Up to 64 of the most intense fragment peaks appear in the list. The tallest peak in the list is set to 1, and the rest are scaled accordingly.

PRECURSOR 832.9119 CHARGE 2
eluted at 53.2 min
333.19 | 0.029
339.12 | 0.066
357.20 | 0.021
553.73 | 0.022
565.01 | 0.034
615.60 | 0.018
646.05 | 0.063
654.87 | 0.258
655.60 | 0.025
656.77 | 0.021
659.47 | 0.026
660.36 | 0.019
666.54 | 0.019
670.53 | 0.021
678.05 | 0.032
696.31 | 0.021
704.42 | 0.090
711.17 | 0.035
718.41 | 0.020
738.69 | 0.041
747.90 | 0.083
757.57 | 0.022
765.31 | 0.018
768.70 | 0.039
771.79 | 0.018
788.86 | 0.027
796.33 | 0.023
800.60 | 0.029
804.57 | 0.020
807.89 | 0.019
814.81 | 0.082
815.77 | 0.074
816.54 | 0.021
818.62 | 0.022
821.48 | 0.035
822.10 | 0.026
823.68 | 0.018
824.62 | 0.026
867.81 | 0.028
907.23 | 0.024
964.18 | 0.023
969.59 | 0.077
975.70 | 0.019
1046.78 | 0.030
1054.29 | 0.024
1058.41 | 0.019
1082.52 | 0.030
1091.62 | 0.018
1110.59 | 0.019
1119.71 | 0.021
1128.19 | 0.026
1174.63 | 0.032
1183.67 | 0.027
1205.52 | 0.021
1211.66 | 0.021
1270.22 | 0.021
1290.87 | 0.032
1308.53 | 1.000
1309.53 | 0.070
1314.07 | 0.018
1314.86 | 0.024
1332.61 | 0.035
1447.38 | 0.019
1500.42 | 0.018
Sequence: GLSVPELTQQ(+0.98)MFDAK
How sure: favoured
Close rivals: GLSVPELTQ(+0.98)QMFDAK, outside chance
Same sequence; the site is what is uncertain.
From protein: Tubulin beta chain (TB927.1.2330, Q4GYY6)
Species: Trypanosoma brucei
Precursor neutral mass: 1663.809 Da
Assignments for the leading candidate:
ion	m/z
y3	333.19
y9	1082.52
y10	1211.66
y11	1308.53
y11^2	654.87
y12^2	704.42
y13^2	747.90
y14^2	804.57
b4	357.20
b7	696.31
b12	1332.61
b4-H2O	339.12
y11 M+1	1309.53

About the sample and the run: Taxon: Trypanosoma brucei. Recorded for this sample: material: bloodstream-form cells, affinity-purified protein complexes; extract: tandem affinity purification eluate. Digestion: trypsin. These are CID spectra acquired on LTQ Orbitrap. Expect fragment mass errors of up to 0.5 m/z.